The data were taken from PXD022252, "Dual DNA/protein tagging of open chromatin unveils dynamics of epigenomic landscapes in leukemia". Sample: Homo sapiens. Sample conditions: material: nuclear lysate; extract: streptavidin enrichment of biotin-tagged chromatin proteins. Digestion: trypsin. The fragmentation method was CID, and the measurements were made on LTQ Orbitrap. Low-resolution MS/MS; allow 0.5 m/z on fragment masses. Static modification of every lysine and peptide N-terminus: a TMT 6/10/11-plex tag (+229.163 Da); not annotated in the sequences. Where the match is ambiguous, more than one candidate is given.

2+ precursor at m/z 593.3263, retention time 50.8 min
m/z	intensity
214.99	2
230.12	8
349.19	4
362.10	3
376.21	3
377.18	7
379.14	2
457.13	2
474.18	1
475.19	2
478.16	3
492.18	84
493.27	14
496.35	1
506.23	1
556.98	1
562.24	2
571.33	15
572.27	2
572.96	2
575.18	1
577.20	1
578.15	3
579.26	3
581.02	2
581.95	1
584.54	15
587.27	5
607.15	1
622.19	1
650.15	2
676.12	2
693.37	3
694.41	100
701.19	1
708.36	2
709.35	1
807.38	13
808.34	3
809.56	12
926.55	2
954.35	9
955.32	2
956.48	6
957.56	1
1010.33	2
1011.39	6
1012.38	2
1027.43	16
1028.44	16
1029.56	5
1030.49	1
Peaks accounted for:
m/z 492.18: y4
m/z 708.36: y6 +TD
m/z 809.56: y7 +T
m/z 377.18: b1 +F
m/z 478.16: b2 +T
m/z 579.26: b3 +T
m/z 694.41: b4 +D
m/z 807.38: b5 +L
m/z 954.35: b6 +F
m/z 1011.39: b7 +G
m/z 214.99: y2-NH3
m/z 362.10: y3-NH3
m/z 475.19: y4-NH3
m/z 349.19: a1
m/z 584.54: parent-H2O 2+
m/z 493.27: y4 isotope
m/z 808.34: b5 isotope
m/z 955.32: b6 isotope
m/z 1012.38: b7 isotope
Possible peptides:
* FTTDLFGR (confidence 0.99)
Modifications: only the fixed ones
Formula: C52[13C]4H85N12[15N]O15
Precursor error: -1.0 ppm
Explained intensity: 71%
Cleavages seen: 7 of 7
Protein match: Heterogeneous nuclear ribonucleoprotein F (HNRNPF, P52597)
Protein positions: 255-262
Termini: one end was not made by the enzyme